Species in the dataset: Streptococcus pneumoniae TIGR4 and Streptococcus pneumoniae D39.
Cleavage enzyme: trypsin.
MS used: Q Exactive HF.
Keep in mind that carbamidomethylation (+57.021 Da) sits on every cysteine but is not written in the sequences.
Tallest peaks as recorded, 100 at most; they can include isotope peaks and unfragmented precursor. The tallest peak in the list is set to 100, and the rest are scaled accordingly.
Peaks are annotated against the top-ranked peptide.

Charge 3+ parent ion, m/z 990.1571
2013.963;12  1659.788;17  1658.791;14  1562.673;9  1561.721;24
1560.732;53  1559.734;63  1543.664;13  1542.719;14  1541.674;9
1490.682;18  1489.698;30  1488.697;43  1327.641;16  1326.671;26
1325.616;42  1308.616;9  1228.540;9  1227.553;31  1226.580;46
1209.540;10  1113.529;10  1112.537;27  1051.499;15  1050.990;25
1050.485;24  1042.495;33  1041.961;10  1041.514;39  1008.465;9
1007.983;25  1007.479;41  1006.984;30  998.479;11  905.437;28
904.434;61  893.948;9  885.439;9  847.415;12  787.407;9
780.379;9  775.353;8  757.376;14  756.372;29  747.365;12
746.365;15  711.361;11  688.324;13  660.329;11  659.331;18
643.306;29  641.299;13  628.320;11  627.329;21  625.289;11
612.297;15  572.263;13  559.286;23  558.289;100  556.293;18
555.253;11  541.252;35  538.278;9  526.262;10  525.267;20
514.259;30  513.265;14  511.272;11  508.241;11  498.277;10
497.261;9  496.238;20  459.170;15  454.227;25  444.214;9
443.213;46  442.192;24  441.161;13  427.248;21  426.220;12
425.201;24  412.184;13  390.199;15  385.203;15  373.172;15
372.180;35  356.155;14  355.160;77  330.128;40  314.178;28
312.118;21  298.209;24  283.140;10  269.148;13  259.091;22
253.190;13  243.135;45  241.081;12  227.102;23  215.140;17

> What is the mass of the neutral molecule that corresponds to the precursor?
Applying (m/z − 1.00728) × 3 yields 2967.449 Da.

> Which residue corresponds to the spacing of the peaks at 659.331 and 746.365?
Measured gap 87.034 versus residue mass 87.032: a match to serine (S).

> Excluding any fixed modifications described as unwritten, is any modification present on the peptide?
Modifications to report: none.

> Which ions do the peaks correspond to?
283.140: int. PAN, 298.209: b3, 312.118: int. EEA-18, 330.128: int. EEA, 355.160: int. PEQ, 372.180: y3-18, 373.172: y3-17, 390.199: y3, 412.184: int. PANE, 427.248: b4, 442.192: int. SPEQ, 443.213: int. ALEE, 444.214: int. ALEE M+1, 454.227: int. PEQV, 459.170: int. EEAE, 525.267: int. PEQVA, 538.278: b5-18, 541.252: y5-17, 556.293: b5, 558.289: y5, 627.329: b6, 659.331: y6, 660.329: y6 M+1, 688.324: int. PEQVAY, 746.365: y7, 747.365: y7 M+1, 756.372: b7, 757.376: b7 M+1, 780.379: y15^2, 847.415: y8, 885.439: y17-17^2, 893.948: y17^2, 904.434: y9, 905.437: y9 M+1, 998.479: y19-17^2, 1006.984: y19^2, 1007.479: y19^2 M+1, 1007.983: y19^2 M+2, 1041.514: y10, 1050.485: y20^2, 1050.990: y20^2 M+1, 1051.499: y20^2 M+2, 1112.537: y11, 1209.540: y12-17, 1226.580: y12, 1308.616: y13-17, 1325.616: y13, 1327.641: y25-17^2, 1488.697: y14, 1489.698: y14 M+1, 1542.719: y15-17, 1559.734: y15, 1560.732: y15 M+1, 1658.791: y16, 1659.788: y16 M+1

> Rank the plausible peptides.
LALEEAEISPEQVAYVNAHGTSTPANEK
Estimated probability: 0.99

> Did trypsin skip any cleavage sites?
No missed cleavages.

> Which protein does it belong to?
3-oxoacyl-[acyl-carrier-protein] synthase 2 (fabF, A0A0H2ZMK1, Streptococcus pneumoniae), residues 285 to 312.

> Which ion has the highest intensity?
It is y5 at m/z 558.289: the last 5 residues (PANEK), charge 1+.

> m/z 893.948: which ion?
Ion y17^2 is the peak at m/z 893.948: the last 17 residues (QVAYVNAHGTSTPANEK), charge 2+.